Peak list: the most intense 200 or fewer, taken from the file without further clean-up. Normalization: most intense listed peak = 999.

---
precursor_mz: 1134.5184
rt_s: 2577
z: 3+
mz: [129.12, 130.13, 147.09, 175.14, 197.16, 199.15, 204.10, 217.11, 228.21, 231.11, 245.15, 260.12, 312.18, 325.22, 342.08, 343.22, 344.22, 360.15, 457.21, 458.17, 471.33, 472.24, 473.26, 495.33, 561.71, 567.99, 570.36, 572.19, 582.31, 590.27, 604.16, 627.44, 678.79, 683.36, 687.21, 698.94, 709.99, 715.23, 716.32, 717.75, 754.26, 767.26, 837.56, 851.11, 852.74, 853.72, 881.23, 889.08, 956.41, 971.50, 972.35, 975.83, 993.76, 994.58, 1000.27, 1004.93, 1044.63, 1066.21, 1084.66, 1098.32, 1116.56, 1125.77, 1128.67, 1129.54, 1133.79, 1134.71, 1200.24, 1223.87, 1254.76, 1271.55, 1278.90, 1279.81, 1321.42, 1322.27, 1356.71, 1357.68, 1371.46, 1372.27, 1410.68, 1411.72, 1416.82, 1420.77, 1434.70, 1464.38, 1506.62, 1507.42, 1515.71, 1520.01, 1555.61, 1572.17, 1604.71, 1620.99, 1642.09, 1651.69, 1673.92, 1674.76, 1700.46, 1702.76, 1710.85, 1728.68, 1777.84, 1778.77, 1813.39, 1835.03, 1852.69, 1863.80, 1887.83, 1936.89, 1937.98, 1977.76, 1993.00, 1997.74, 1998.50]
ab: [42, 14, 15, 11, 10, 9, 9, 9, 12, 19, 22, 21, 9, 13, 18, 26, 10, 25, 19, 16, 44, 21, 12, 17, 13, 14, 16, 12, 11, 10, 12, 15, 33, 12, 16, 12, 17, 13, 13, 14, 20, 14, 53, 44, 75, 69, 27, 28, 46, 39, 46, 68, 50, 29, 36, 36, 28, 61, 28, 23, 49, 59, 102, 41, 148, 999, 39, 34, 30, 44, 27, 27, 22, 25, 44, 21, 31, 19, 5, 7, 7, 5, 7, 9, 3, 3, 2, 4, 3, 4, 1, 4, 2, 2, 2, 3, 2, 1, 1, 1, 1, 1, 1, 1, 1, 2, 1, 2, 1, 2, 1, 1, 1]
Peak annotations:
y1 +K 147.09
y2 +L 260.12
y9 1044.63
y12 +PNT 1356.71
y13 +Y 1520.01
y15 +PG 1673.92
y15^2 837.56
y16^2 +S 881.23
y20^2 1066.21
y23^2 +PSM 1223.87
y27^2 1410.68
b4 495.33
b5 +S 582.31
b9 956.41
b12 +PSM 1271.55
b17 1728.68
y1-H2O 129.12
precursor-H2O^3 1128.67
y12 iso1 1357.68
Leading candidate: NQDHSASSEPSMPTTASPGYPNTPEKLDSDLK
Confidence in the match: high
Not ruled out: nothing close
Modified residues: none; Molecular formula: C142H221N39O56S; Calculated monoisotopic mass: 3400.5365 Da; Mass error: -0.9 ppm; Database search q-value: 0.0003; Protein match: Uncharacterized protein (Acer2, Q9CWF9); Precursor neutral mass: 3400.533 Da; Order not fixed by the main ion series: N1-H4, A6-E9, P10-M12, P13-A16, P18-G19, P21-T23, P24-D30

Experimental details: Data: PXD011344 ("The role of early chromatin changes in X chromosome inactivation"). Sample species: Mus musculus. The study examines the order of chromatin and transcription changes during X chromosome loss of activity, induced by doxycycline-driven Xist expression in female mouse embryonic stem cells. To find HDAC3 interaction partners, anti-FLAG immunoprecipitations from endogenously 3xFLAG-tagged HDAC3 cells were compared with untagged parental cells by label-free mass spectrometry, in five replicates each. Recorded for this sample: strain: TX1072 female embryonic stem cell line or derived clone; material: embryonic stem cell nuclear extract; extract: anti-FLAG immunoprecipitation, on-bead digest. Enzyme used for proteolysis: trypsin. The spectra come from Orbitrap Fusion, and fragmentation was by HCD. The fragment scans are low resolution (about ±0.5 m/z).